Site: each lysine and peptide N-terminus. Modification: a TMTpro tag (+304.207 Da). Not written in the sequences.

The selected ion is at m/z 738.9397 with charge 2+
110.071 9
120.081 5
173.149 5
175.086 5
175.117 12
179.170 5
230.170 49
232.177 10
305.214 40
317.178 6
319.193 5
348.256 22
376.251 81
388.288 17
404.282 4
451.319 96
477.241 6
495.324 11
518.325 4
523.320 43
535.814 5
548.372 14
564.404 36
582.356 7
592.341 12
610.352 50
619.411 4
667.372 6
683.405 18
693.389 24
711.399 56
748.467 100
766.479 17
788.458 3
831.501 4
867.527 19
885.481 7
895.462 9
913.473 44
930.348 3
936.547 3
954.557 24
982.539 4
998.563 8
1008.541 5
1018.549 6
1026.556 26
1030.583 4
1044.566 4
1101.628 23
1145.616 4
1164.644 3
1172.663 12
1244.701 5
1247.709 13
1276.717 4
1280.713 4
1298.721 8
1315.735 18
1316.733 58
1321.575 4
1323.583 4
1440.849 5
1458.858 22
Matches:
#1 AFSTW(ox)LK | highly likely, 90%
Modified residues: oxidation on W5
Molecular formula: C58[13C]14H111N11[15N]4O17
Mass error: +1.0 ppm
Intensity explained: 69%
Bond coverage: 6 of 6
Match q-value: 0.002
Observed mass: 1475.865 Da
Identified fragments: 120.08 Imm-F; 305.21 intact tag; 348.26 a_1+; 376.25 b_1+; 451.32 y_1+; 495.32 a_2+; 523.32 b_2+; 564.40 y_2+; 582.36 a_3+; 592.34 b_3-H2O+; 610.35 b_3+; 683.41 a_4+; 693.39 b_4-H2O+; 711.40 b_4+; 748.47 y_3-H2O+; 766.48 y_3+; 867.53 y_4+; 885.48 a_5+; 895.46 b_5-H2O+; 913.47 b_5+; 936.55 y_5-H2O+; 954.56 y_5+; 998.56 a_6+; 1008.54 b_6-H2O+; 1026.56 b_6+; 1101.63 y_6+

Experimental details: Organism(s): Mus musculus. The sample: strain: C57BL/6J; genotype: wild type; mixed in run: ages 6, 15, 24 and 30 months. The enzyme used for digestion was trypsin. MS/MS acquired on Orbitrap Fusion Lumos.